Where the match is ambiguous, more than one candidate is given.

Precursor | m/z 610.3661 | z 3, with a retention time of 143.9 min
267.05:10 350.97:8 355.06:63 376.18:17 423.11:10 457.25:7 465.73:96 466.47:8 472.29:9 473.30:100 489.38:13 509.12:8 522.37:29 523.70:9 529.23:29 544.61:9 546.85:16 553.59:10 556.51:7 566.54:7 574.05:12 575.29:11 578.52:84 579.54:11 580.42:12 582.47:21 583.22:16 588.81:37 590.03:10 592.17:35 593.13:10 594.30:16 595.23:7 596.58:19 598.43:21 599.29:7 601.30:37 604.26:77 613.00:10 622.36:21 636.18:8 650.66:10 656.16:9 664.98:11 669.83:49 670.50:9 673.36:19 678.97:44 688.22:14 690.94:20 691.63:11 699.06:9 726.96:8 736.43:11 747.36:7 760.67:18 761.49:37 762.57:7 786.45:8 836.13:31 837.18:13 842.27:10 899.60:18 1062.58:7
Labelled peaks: 376.18 -> y1 | 473.30 -> y2 | 673.36 -> y4 | 786.45 -> y5 | 899.60 -> y6 | 465.73 -> b6(2+) | 522.37 -> b7(2+) | 578.52 -> b8(2+) | 678.97 -> b10(2+) | 669.83 -> b10-H2O(2+) | 622.36 -> y9(2+) or b9(2+) | 604.26 -> precursor-H2O(3+)
Assignment: (+229.16)-SLRDNDLISLPK(+229.16) (0.99)
Mods: a TMT 6/10/11-plex tag on the N-terminus and a TMT 6/10/11-plex tag on K12
Formula: C75[13C]8H143N19[15N]2O24
Monoisotopic mass: 1828.0824 Da
Bond coverage: 5 of 11
Observed mass: 1828.076 Da
Specificity: one end was not made by the enzyme

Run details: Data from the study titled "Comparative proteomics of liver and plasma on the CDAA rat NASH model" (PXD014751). The biological material was derived from Rattus norvegicus. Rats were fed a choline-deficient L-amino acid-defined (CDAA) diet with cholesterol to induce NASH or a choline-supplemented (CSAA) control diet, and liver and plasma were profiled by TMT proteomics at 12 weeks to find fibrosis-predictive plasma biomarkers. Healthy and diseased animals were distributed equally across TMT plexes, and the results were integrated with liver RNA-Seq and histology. The sample: strain: Han Wistar (RjHan:WI); time: 12 weeks on diet; diet: CDAA and CSAA animals mixed in one TMT plex. Cleaved with trypsin. Fragmentation by CID; spectra measured on Orbitrap Fusion Lumos. The fragment scans are low resolution (about ±0.5 m/z).